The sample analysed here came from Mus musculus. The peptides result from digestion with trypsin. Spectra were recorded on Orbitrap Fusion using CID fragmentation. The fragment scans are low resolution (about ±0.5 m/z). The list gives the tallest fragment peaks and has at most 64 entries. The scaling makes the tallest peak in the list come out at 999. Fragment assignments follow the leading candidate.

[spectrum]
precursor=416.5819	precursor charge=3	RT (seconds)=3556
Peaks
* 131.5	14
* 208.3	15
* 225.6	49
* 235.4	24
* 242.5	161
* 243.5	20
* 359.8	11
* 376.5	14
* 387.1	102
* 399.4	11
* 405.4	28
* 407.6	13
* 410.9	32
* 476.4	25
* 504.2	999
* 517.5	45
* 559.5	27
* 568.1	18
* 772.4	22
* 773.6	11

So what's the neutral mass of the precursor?
1246.724 Da. Working: subtract the proton mass 1.00728 from the m/z, then multiply by 3.

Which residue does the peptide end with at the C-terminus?
The residue is lysine (K).

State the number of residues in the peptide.
9 residues in total.

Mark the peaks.
772.4	y5+
387.1	y5++
504.2	y7++ +PH
242.5	b2+ +LQ
476.4	b4+ +PH
410.9	prec-H2O+++
773.6	y5+ M+1

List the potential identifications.
LQPHPGLEK[TMT6plex] (98%)

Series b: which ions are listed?
b2 and b4.